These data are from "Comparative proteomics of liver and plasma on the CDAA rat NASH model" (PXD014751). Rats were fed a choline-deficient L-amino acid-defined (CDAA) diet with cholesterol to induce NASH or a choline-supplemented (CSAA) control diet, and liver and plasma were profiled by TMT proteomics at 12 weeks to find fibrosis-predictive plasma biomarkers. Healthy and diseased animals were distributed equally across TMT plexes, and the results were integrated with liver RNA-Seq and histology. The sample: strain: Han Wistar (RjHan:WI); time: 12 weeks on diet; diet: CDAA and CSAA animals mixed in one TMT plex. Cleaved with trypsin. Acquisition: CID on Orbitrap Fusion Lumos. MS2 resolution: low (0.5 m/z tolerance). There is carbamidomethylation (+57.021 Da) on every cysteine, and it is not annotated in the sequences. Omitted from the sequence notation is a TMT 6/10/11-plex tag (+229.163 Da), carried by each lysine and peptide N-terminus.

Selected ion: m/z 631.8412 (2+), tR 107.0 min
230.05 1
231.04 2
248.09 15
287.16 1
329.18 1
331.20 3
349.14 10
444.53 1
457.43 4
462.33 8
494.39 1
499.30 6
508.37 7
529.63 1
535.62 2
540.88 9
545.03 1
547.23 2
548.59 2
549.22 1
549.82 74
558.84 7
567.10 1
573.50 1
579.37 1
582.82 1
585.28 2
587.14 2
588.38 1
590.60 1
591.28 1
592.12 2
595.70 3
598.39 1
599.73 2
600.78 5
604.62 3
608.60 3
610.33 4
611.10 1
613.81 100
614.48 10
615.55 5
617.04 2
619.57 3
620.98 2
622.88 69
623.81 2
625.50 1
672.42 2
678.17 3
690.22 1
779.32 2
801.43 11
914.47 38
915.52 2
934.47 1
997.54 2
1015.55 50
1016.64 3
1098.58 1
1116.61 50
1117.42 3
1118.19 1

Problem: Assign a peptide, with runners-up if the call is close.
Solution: VQQSELTTQ, 0.99

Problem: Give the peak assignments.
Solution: 248.09 y2, 349.14 y3, 462.33 y4, 457.43 b2, 585.28 b3, 672.42 b4, 801.43 b5, 914.47 b6, 1015.55 b7, 1116.61 b8, 331.20 y3-H2O, 622.88 p-H2O++, 915.52 b6 isotope, 1016.64 b7 isotope, 1117.42 b8 isotope

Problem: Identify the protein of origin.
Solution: Perilipin (Plin2, A6J875), residues 416 to 424.